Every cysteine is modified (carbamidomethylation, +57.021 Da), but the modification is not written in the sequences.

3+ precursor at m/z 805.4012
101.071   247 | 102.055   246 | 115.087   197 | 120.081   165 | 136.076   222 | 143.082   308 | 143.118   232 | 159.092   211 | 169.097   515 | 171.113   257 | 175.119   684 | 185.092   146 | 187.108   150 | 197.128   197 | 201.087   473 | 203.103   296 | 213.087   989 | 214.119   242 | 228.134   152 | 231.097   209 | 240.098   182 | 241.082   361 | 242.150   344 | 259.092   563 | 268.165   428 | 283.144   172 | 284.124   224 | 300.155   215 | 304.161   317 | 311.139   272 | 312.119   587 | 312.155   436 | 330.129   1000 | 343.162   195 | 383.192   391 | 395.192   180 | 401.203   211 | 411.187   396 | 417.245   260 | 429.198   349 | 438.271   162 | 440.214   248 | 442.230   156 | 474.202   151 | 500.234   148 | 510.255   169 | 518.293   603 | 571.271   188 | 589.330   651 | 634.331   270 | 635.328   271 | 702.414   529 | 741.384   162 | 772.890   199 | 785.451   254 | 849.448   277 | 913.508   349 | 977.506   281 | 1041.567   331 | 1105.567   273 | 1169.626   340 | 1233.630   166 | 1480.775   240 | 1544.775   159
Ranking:
- EEAVVAAAEPDVQQQM(ox)LATLER (0.99)
Monoisotopic mass: 2413.1795 Da
Precursor mass error: +0.9 ppm
Intensity explained: 75%
Cleavages seen: 15 of 21
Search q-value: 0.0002
Interpreted peaks:
101.071   247 Q immonium | 102.055   246 a1 | 115.087   197 int. AA-CO | 120.081   165 none | 136.076   222 none | 143.082   308 int. AA | 143.118   232 int. AV-CO | 159.092   211 none | 169.097   515 none | 171.113   257 int. AV | 175.119   684 y1 | 185.092   146 int. PD-CO | 187.108   150 none | 197.128   197 none | 201.087   473 int. EA | 203.103   296 none | 213.087   989 int. PD | 214.119   242 int. AAA | 228.134   152 int. VQ | 231.097   209 a2 | 240.098   182 none | 241.082   361 b2-H2O | 242.150   344 int. VAA | 259.092   563 b2 | 268.165   428 none | 283.144   172 none | 284.124   224 none | 300.155   215 int. EAV | 304.161   317 y2 | 311.139   272 none | 312.119   587 b3-H2O | 312.155   436 int. PDV | 330.129   1000 b3 | 343.162   195 int. DVQ | 383.192   391 none | 395.192   180 none | 401.203   211 a4 | 411.187   396 b4-H2O | 417.245   260 y3 | 429.198   349 b4 | 438.271   162 none | 440.214   248 int. PDVQ | 442.230   156 none | 474.202   151 none | 500.234   148 none | 510.255   169 b5-H2O | 518.293   603 y4 | 571.271   188 none | 589.330   651 y5 | 634.331   270 none | 635.328   271 none | 702.414   529 y6 | 741.384   162 b8 | 772.890   199 y13++ | 785.451   254 y7-CH4SO | 849.448   277 y7 | 913.508   349 y8-CH4SO | 977.506   281 y8 | 1041.567   331 y9-CH4SO | 1105.567   273 y9 | 1169.626   340 y10-CH4SO | 1233.630   166 y10 | 1480.775   240 y13-CH4SO | 1544.775   159 y13

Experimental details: Species sampled: Synechococcus elongatus PCC 7942 = FACHB-805. Conditions of this sample: strain: PCC 7942; material: isolated thylakoid membranes; genotype: wild type; medium: BG11; treatment: growth light (40 µmol photons m-2 s-1); time: 14 days. The digest was prepared with trypsin. Instrument | Q Exactive.